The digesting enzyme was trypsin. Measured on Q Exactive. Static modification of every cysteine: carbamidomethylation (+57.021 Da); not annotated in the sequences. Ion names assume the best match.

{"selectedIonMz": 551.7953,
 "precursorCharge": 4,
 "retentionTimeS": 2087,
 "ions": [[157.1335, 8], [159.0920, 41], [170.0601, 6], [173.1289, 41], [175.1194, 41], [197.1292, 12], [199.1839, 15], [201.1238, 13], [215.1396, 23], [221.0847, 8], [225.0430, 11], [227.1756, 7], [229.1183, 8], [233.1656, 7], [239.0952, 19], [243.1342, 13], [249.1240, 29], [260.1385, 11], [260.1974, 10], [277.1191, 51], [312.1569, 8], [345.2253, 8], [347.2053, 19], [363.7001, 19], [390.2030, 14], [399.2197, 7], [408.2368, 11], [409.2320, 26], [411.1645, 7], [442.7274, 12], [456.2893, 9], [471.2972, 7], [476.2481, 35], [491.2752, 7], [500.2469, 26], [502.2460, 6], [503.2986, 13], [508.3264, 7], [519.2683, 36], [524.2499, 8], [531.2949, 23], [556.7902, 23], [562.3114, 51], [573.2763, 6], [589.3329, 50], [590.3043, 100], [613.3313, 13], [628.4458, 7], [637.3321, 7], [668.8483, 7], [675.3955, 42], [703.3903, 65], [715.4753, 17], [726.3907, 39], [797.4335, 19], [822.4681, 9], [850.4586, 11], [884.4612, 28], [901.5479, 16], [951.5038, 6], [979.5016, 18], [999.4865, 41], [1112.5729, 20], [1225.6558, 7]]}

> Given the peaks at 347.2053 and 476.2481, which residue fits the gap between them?
The two peaks differ by 129.0428; this matches glutamate (E), residue mass 129.0426.

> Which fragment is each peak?
* 175.1194 = y1
* 347.2053 = y3
* 476.2481 = y4
* 589.3329 = y5
* 726.3907 = y6
* 363.7001 = y6++
* 797.4335 = y7
* 399.2197 = y7++
* 884.4612 = y8
* 999.4865 = y9
* 500.2469 = y9++
* 1112.5729 = y10
* 556.7902 = y10++
* 1225.6558 = y11
* 613.3313 = y11++
* 519.2683 = b4
* 260.1385 = b4++
* 590.3043 = b5
* 703.3903 = b6
* 850.4586 = b7
* 979.5016 = b8
* 668.8483 = y12-H2O++
* 502.2460 = b4-NH3
* 573.2763 = b5-NH3
* 491.2752 = a4
* 562.3114 = a5
* 675.3955 = a6
* 822.4681 = a7
* 951.5038 = a8
* 201.1238 = internal-LD-CO
* 215.1396 = internal-EL-CO
* 227.1756 = internal-LL
* 229.1183 = internal-LD
* 243.1342 = internal-EL
* 249.1240 = internal-FE-CO
* 277.1191 = internal-FE
* 390.2030 = internal-LFE
* 411.1645 = internal-DSAH

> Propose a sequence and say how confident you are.
RYAQALFELLDSAHIEATR, 0.99

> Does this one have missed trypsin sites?
Missed sites: 1, after R1.

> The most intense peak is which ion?
That peak, m/z 590.3043, is b5: the first 5 residues (RYAQA), charge 1+.

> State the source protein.
ATP synthase subunit delta (atpH, A0A0K2G789), residues 28 to 46.

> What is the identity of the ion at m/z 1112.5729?
The identity of the m/z 1112.5729 peak is y10: the last 10 residues (LDSAHIEATR), charge 1+.